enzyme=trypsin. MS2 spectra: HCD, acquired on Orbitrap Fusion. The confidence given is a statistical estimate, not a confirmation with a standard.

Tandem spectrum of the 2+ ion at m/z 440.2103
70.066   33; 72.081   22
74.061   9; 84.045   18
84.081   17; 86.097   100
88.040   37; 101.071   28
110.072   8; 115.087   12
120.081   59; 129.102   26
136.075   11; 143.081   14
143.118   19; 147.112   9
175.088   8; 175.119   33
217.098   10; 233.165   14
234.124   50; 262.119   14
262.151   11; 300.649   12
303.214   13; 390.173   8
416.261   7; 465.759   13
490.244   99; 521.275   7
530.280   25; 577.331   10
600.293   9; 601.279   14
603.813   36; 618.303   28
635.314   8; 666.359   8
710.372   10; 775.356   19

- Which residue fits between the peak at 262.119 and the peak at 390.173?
  The spacing comes out at 128.054. That corresponds to glutamine (Q), residue mass 128.059.

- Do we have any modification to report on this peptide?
  No, there is none to report.

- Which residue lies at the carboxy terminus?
  R, that is, arginine.

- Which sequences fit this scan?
  NFQPMSR [highly likely, 95%]

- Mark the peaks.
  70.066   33 immonium P; 72.081   22 none
74.061   9 none; 84.045   18 immonium Q-NH3
84.081   17 none; 86.097   100 none
88.040   37 none; 101.071   28 immonium Q
110.072   8 none; 115.087   12 none
120.081   59 immonium F; 129.102   26 none
136.075   11 none; 143.081   14 none
143.118   19 none; 147.112   9 none
175.088   8 none; 175.119   33 y1
217.098   10 none; 233.165   14 none
234.124   50 a2; 262.119   14 b2
262.151   11 y2; 300.649   12 y5-H2O++
303.214   13 none; 390.173   8 b3
416.261   7 none; 465.759   13 none
490.244   99 y4; 521.275   7 none
530.280   25 none; 577.331   10 none
600.293   9 y5-H2O; 601.279   14 y5-NH3
603.813   36 none; 618.303   28 y5
635.314   8 none; 666.359   8 none
710.372   10 none; 775.356   19 none